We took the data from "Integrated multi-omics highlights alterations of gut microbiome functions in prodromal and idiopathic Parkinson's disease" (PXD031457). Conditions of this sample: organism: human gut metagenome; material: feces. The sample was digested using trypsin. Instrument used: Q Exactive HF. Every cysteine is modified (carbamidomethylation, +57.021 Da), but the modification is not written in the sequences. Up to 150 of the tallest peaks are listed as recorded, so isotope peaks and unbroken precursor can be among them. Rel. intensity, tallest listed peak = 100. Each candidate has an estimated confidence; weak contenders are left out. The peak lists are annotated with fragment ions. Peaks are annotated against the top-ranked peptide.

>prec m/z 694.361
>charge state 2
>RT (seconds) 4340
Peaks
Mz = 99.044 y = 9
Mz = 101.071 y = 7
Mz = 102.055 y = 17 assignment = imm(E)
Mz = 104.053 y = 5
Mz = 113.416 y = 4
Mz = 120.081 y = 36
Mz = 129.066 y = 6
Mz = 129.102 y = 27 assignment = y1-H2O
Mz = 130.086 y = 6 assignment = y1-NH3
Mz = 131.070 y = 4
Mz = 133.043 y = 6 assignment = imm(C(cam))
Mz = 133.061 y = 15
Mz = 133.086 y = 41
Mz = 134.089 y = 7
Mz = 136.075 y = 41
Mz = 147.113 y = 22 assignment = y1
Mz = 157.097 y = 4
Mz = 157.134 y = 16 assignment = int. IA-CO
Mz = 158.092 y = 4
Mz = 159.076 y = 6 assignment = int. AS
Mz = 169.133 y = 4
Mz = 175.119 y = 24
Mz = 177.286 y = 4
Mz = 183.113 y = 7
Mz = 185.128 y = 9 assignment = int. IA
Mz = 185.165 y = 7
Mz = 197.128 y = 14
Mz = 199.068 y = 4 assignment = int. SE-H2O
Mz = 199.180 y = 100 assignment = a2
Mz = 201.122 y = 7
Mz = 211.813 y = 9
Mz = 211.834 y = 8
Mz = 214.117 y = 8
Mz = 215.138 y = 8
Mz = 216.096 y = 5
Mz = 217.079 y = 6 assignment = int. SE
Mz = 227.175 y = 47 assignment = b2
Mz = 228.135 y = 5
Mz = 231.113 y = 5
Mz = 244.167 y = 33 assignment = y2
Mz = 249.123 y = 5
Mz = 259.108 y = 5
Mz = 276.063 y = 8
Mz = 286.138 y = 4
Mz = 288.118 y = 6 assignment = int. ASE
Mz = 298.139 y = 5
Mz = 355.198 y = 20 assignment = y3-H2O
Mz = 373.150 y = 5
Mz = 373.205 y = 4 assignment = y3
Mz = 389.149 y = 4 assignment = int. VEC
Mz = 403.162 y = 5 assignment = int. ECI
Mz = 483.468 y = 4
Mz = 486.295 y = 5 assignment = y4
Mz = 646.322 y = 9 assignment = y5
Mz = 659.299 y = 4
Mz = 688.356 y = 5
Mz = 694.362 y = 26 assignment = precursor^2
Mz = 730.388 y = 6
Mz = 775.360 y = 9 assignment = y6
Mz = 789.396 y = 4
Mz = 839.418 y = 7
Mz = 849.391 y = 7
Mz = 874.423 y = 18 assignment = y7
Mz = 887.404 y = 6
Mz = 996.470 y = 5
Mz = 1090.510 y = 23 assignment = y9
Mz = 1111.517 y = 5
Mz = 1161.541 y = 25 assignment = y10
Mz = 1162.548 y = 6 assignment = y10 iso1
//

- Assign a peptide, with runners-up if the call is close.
  LIASEVECIEPK
Chance of being right: 0.99

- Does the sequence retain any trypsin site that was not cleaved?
  The peptide contains none.

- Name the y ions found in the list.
  y1, y2, y3, y4, y5, y6, y7, y9 and y10.